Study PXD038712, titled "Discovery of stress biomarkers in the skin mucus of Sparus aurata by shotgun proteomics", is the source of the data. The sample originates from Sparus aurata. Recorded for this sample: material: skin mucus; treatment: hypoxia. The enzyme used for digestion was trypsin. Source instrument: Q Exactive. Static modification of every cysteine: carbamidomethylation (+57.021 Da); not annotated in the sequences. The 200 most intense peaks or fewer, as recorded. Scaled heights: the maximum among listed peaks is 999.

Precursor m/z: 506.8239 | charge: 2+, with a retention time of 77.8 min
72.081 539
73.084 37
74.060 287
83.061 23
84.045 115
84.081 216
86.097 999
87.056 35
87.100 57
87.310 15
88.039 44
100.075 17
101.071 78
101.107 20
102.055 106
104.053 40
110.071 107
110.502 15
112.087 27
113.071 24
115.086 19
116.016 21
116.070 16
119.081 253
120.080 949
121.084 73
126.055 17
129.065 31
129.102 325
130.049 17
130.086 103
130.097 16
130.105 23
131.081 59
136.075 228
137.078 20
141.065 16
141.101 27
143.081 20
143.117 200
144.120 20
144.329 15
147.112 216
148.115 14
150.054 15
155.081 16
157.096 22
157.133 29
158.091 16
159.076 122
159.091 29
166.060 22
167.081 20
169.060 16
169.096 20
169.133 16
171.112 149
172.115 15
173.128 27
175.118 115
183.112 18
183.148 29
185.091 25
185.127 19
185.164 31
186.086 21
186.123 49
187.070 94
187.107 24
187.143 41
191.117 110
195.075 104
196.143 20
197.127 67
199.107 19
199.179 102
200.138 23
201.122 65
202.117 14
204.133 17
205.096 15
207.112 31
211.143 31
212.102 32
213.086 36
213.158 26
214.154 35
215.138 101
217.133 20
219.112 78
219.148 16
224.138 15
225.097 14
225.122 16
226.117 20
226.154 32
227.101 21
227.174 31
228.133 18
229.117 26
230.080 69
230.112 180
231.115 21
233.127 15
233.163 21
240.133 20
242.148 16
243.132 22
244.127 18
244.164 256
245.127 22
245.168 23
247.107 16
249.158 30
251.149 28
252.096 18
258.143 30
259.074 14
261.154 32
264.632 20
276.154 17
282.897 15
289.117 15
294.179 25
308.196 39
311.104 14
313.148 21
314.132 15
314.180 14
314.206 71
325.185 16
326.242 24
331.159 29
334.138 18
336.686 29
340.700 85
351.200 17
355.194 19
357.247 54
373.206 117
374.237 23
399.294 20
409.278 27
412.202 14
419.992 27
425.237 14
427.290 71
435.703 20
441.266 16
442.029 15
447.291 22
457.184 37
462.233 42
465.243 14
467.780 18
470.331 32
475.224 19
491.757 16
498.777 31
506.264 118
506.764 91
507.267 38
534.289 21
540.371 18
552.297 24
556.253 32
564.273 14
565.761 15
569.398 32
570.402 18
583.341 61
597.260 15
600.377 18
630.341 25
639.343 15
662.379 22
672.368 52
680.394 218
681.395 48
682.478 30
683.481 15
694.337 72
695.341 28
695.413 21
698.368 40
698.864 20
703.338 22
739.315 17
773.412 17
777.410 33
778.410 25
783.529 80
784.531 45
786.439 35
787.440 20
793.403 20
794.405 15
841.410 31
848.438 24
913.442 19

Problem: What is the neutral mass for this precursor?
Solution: It comes to 1011.633 Da, via (m/z − 1.00728) × 2.

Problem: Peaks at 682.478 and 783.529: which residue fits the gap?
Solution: Observed 101.051, residue mass 101.048, matched to threonine (T).

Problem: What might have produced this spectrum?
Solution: TQTLVLLPK
Confidence: secure, 99%

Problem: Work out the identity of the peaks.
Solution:
V immonium: 72.081
V immonium iso1: 73.084
a1+: 74.060
Q-NH3 immonium: 84.045
K-NH3 immonium: 84.081
L/I immonium: 86.097
L/I immonium iso1: 87.100
Q immonium: 101.071
K immonium: 101.107
y1-H2O+: 129.102
y1-NH3+: 130.086
y1+: 147.112
y1+ iso1: 148.115
a2+: 202.117
b2-H2O+: 212.102
b2-NH3+: 213.086
y2-H2O+: 226.154
b2+: 230.112
b2+ iso1: 231.115
y2+: 244.164
y2+ iso1: 245.168
b3-H2O+: 313.148
b3-NH3+: 314.132
internal-TLV: 314.206
internal-LVL: 326.242
b3+: 331.159
y3+: 357.247
internal-TLVL: 427.290
y8-H2O++: 447.291
y4+: 470.331
y5+: 569.398
y5+ iso1: 570.402
y6+: 682.478
y6+ iso1: 683.481
y7+: 783.529
y7+ iso1: 784.531

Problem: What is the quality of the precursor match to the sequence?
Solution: The theoretical value, m/z 506.8237, yields a relative error of +0.4 ppm.

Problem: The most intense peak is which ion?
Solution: At m/z 86.097: L/I immonium, corresponding to the immonium ion of leucine or isoleucine.